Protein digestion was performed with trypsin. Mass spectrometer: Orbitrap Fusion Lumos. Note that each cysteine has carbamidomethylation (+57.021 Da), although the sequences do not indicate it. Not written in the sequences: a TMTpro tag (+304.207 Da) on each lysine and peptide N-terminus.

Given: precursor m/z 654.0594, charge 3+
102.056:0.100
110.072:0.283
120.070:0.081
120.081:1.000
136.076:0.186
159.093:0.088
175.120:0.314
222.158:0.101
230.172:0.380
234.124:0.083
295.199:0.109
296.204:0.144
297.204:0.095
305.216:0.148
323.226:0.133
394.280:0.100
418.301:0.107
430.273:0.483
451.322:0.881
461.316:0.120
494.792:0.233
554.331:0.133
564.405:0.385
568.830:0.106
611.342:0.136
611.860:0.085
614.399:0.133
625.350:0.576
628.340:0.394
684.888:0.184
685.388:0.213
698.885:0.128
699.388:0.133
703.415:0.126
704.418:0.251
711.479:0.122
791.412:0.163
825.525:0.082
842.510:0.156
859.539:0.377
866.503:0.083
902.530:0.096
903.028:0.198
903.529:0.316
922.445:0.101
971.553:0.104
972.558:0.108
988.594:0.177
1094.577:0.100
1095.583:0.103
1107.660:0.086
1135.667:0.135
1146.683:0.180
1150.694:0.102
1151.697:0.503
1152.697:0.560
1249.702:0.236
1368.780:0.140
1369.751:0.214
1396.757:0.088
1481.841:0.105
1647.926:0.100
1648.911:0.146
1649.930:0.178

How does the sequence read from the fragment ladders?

The precursor at m/z 654.0594, charge 3+, has a neutral mass of 1959.156 Da.

y ladder, starting at 19.018 for water plus a proton, read from the C-terminus:
y1 451.322: +432.304 = K(+304.21)
y2 564.405: +113.083 = L/I
y3 711.479: +147.074 = F
y4 825.525: +114.046 = N
End of the y ladder to MH+: 1134.64 = residues left unassigned

Starting from a proton (1.007), the b series reads from the N-terminus:
b1 461.316: +460.309 = R with the terminal +304.21
b(n) 859.539: +398.223 = residues left unassigned
b(n) 988.594: +129.055 = E
b(n) 1135.667: +147.073 = F
b(n) 1249.702: +114.035 = N
b(n) 1396.757: +147.055 = F
What is left from the last b ion to MH+ less water: 545.40 = perhaps K(+304.21) + L/I (order unknown)

Together the steps give R<398.223>EFNFLK, with each open stretch written as its mass. I and L are not distinguished.

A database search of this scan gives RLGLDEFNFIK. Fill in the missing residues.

398.223 = LGLD (calculated 398.217)
Calculated mass 1959.144 Da; observed 1959.156 Da.

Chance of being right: 99%
Fragment ions: {"102.06": "immonium E", "120.08": "immonium F", "305.22": "tag ion", "430.27": "b5++", "451.32": "y1", "461.32": "b1", "494.79": "b6++", "564.41": "y2", "614.40": "b3-NH3", "625.35": "b8++", "684.89": "y9-H2O++", "685.39": "y9-H2O++ iso1", "698.89": "b9++", "699.39": "b9++ iso1", "711.48": "y3", "825.53": "y4", "842.51": "b5-NH3", "859.54": "b5", "971.55": "b6-NH3", "972.56": "b6-NH3 iso1", "988.59": "b6", "1107.66": "a7", "1135.67": "b7", "1249.70": "b8", "1368.78": "y9-H2O", "1369.75": "y9-NH3", "1396.76": "b9", "1481.84": "y10-H2O"}